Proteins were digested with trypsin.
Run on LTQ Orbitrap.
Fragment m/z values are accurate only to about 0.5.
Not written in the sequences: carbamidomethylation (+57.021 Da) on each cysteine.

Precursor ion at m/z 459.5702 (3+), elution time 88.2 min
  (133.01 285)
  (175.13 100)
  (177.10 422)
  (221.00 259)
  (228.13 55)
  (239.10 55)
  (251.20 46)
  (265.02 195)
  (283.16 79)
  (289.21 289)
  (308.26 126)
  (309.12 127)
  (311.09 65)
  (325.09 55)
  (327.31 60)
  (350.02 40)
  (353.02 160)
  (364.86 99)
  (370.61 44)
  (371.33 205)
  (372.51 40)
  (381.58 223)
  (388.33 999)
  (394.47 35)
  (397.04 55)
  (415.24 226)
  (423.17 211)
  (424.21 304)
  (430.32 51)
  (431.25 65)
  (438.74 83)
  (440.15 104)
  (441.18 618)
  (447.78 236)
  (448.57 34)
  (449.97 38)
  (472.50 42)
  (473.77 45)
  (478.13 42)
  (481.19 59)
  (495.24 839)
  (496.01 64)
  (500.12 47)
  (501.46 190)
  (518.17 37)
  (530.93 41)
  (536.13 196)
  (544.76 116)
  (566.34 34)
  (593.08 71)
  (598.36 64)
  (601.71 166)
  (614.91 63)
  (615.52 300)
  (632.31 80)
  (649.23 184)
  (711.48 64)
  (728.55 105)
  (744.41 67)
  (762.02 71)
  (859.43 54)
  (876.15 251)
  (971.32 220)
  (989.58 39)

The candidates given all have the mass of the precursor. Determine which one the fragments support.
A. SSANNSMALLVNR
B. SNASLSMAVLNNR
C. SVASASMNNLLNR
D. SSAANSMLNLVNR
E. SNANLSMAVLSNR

Result: D, SSAANSMLNLVNR.

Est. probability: 99%
Peak annotations:
mz,ion
175.13,y1 or b2
228.13,b3-18
289.21,y2
308.26,y5^2
364.86,y6^2
371.33,y3-17
372.51,y3-17 M+1
381.58,b8^2
388.33,y3
431.25,b5
438.74,b9^2
473.77,y8^2
495.24,b10^2
501.46,y4
518.17,b6
530.93,y9^2
544.76,b11^2
566.34,y10^2
598.36,y5-17
601.71,y11^2 or b12^2
615.52,y5
649.23,b7
728.55,y6
744.41,b8-18
989.58,b10